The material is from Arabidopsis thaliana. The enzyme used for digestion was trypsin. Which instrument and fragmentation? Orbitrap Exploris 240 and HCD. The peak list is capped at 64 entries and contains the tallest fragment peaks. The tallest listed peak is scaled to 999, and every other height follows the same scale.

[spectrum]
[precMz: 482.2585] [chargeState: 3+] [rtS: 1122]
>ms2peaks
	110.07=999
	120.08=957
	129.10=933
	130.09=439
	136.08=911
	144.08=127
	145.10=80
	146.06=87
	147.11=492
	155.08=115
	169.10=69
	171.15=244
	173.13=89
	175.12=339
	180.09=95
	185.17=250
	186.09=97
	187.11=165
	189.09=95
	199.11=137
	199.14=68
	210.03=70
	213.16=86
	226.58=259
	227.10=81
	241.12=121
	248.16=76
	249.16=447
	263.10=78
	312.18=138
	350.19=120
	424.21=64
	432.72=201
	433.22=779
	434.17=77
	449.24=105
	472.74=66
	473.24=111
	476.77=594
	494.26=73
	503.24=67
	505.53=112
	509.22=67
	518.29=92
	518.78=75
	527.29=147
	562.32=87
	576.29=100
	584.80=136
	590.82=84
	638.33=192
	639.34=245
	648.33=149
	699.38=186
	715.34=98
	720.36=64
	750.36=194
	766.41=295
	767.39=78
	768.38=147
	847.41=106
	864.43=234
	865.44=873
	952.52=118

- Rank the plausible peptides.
  LYDTPGVHLHHR
Confidence: 99%

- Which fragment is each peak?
  110.07 = immonium H | 136.08 = immonium Y | 433.22 = b8-18^2+ | 476.77 = y8^2+ | 249.16 = a2 | 175.12 = y1 | 699.38 = y5 | 527.29 = y9^2+ | 312.18 = y2 | 199.11 = int(TP) | 584.80 = y10^2+ | 350.19 = y5^2+ | 952.52 = y8 | 155.08 = int(PG) | 449.24 = y3 | 576.29 = y10-17^2+ | 518.29 = y9-18^2+ | 562.32 = y4 | 518.78 = y9-17^2+